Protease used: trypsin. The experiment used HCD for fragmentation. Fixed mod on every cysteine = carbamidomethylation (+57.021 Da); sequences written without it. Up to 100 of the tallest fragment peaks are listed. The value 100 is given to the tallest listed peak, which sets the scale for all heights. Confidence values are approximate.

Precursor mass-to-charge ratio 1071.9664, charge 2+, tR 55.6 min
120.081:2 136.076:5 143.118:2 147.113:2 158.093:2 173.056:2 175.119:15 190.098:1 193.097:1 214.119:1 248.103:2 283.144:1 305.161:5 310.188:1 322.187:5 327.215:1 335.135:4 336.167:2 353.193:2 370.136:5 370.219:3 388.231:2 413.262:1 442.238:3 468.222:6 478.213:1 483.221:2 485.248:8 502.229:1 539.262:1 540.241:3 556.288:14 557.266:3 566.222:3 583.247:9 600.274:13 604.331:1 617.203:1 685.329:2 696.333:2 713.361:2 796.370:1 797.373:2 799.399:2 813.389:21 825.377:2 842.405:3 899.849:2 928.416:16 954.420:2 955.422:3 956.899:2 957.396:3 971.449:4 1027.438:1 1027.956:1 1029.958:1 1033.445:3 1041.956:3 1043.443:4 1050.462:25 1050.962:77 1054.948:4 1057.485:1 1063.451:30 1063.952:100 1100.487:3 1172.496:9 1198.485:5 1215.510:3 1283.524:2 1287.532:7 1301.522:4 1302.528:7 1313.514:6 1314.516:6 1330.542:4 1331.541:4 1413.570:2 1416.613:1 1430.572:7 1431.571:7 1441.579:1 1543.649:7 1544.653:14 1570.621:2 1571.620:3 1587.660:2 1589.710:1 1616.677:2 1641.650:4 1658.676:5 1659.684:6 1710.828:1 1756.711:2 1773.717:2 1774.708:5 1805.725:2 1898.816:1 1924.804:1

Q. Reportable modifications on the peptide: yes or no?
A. Yes. Modification entry: carbamylation on the N-terminus.

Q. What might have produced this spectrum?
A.
  [Carbamyl]-GIRDDIEEEDDQEAYFR, probability 0.99

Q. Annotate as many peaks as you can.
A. 175.119 (y1) | 322.187 (y2) | 556.288 (y4) | 685.329 (y5) | 813.389 (y6) | 928.416 (y7) | 1043.443 (y8) | 1172.496 (y9) | 1301.522 (y10) | 1430.572 (y11) | 1543.649 (y12) | 1773.717 (y14) | 214.119 (b2) | 370.219 (b3) | 485.248 (b4) | 600.274 (b5) | 713.361 (b6) | 842.405 (b7) | 971.449 (b8) | 1100.487 (b9) | 1215.510 (b10) | 1330.542 (b11) | 1658.676 (b14) | 158.093 (y1-NH3) | 305.161 (y2-NH3) | 539.262 (y4-NH3) | 796.370 (y6-NH3) | 1283.524 (y10-H2O) | 956.899 (y15-NH3++) | 353.193 (b3-NH3) | 468.222 (b4-NH3) | 583.247 (b5-NH3) | 696.333 (b6-NH3) | 825.377 (b7-NH3) | 954.420 (b8-NH3) | 1198.485 (b10-NH3) | 1313.514 (b11-NH3) | 1441.579 (b12-NH3) | 1570.621 (b13-NH3) | 1641.650 (b14-NH3) | 1063.451 (prec-NH3++) | 120.081 (Imm-F) | 136.076 (Imm-Y) | 957.396 (y15-NH3++ iso1) | 1314.516 (b11-NH3 iso1) | 1331.541 (b11 iso1) | 1431.571 (y11 iso1) | 1571.620 (b13-NH3 iso1) | 1659.684 (b14 iso1)

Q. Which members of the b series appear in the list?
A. b2, b3, b4, b5, b6, b7, b8, b9, b10, b11 and b14.

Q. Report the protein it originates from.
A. ATP-dependent RNA helicase DDX42 (DDX42, Q86XP3), residues 146 to 162.

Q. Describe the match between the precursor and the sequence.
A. Calculated m/z 1071.9642 implies an error of +2.1 ppm.

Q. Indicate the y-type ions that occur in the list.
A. y1, y2, y4, y5, y6, y7, y8, y9, y10, y11, y12 and y14.